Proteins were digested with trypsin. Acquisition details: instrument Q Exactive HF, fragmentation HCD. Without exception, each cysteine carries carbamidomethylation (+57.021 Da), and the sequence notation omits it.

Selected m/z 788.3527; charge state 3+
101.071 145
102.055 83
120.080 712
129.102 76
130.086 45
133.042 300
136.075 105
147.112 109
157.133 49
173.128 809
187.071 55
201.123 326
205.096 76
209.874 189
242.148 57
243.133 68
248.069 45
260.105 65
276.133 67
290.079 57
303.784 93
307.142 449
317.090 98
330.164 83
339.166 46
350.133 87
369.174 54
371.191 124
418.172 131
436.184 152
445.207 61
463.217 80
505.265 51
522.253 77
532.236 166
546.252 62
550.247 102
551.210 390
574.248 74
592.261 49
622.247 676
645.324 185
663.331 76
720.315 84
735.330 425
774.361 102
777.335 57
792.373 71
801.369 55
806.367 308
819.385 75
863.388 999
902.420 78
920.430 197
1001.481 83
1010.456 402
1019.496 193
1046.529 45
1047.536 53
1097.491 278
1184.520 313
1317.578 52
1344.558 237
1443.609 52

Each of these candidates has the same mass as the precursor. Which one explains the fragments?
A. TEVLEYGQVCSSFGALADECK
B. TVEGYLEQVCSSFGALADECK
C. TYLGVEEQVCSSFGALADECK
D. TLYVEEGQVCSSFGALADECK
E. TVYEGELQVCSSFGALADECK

Candidate B.

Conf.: 0.99
Marked peaks:
* 863.388 = y8+
* 173.128 = a2+
* 120.080 = imm F
* 622.247 = y5+
* 307.142 = y2+
* 735.330 = y6+
* 1010.456 = y9+
* 551.210 = y4+
* 201.123 = b2+
* 1184.520 = y11+
* 806.367 = y7+
* 133.042 = imm C(cam)
* 1097.491 = y10+
* 1344.558 = y12+
* 920.430 = b8+
* 1019.496 = b9+
* 645.324 = b6-H2O+
* 532.236 = b5-H2O+
* 436.184 = y3+
* 101.071 = imm Q
* 418.172 = y3-H2O+
* 371.191 = LEQ internal
* 147.112 = y1+
* 136.075 = imm Y
* 550.247 = b5+
* 774.361 = b7-H2O+
* 350.133 = EGY internal
* 1001.481 = b9-H2O+
* 102.055 = imm E
* 330.164 = b3+
* 463.217 = EGYL internal
* 902.420 = b8-H2O+
* 522.253 = a5+
* 129.102 = y1-H2O+
* 205.096 = FG internal
* 663.331 = b6+
* 792.373 = b7+
* 243.133 = LE internal
* 276.133 = FGA internal
* 260.105 = VC internal
* 777.335 = y14-H2O++
* 290.079 = EC internal
* 242.148 = GAL internal
* 187.071 = EG internal
* 369.174 = b4-H2O+
* 1443.609 = y13+
* 130.086 = y1-NH3+
* 248.069 = CS internal